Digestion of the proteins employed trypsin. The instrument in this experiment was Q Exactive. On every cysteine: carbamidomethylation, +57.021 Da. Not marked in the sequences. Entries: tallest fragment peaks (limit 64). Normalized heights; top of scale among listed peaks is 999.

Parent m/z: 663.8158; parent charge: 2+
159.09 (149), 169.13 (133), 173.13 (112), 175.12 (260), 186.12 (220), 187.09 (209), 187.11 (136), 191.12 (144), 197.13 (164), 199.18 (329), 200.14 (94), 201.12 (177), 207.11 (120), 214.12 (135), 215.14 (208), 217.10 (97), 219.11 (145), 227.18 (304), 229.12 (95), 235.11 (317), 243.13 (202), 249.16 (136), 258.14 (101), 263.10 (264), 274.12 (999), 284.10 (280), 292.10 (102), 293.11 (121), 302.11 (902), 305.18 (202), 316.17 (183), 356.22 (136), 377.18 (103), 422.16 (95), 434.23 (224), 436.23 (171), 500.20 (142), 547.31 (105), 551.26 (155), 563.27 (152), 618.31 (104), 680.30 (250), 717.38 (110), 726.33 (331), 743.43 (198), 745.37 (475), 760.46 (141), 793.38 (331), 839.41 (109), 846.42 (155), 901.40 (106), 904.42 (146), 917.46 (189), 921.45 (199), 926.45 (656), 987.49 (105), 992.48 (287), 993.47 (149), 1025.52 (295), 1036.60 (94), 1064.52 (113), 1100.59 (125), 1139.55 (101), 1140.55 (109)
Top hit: DWVSIYEESAK (99%)
Molecular formula: C60H87N13O21
Calculated monoisotopic mass: 1325.6139 Da
Error: +2.3 ppm
Explained intensity: 35%
Bonds covered: 7 of 10
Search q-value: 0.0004
Measured neutral mass: 1325.617 Da
Stretches of unproven order: D1-W2, S9-K11
Fragment assignments:
274.12 → a2
302.11 → b2
926.45 → y8
726.33 → y6
1025.52 → y9
284.10 → b2-H2O
434.23 → y4
305.18 → y3
201.12 → y2-NH3
563.27 → y5
159.09 → Imm-W
839.41 → y7
422.16 → YEE internal
200.14 → y2-H2O